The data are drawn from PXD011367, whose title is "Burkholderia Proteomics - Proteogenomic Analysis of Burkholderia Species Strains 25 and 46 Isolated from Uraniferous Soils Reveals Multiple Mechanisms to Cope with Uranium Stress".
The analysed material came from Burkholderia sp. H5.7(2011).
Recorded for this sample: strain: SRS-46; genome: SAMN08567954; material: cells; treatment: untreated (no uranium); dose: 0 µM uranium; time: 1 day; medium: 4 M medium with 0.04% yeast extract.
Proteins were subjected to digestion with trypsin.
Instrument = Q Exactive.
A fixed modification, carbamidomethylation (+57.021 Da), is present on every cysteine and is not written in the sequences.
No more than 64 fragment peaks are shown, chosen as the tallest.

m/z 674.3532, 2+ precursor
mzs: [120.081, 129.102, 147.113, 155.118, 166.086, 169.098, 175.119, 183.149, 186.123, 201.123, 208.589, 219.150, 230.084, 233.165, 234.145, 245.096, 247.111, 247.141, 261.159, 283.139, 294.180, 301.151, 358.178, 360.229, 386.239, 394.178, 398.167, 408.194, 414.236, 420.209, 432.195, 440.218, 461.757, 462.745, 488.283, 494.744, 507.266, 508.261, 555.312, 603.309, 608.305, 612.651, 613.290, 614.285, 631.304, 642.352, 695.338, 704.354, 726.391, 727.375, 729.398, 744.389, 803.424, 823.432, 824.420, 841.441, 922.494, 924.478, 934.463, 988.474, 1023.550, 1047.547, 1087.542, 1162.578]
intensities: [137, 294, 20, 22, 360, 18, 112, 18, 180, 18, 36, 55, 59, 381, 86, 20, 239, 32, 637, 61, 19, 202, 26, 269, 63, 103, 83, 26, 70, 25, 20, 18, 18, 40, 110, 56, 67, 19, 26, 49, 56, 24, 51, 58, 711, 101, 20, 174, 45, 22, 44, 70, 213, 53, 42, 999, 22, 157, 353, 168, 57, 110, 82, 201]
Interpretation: GKDIMVTDALER [near certain]
Modifications: none
Formula: C56H98N16O20S
Mass error: +4.0 ppm
Matched intensity: 24%
Backbone bonds with an ion: 8 of 11
Observed mass: 1346.692 Da
Order not fixed by the main ion series: G1-K2, A9-E11
Peak identities:
mz,ion
934.463,y8
803.424,y7
301.151,b3
1162.578,y10
186.123,b2
704.354,y6
175.119,y1
1047.547,y9
488.283,y4
414.236,b4
386.239,a4
283.139,b3-18
603.309,y5
727.375,b7-18
169.098,b2-17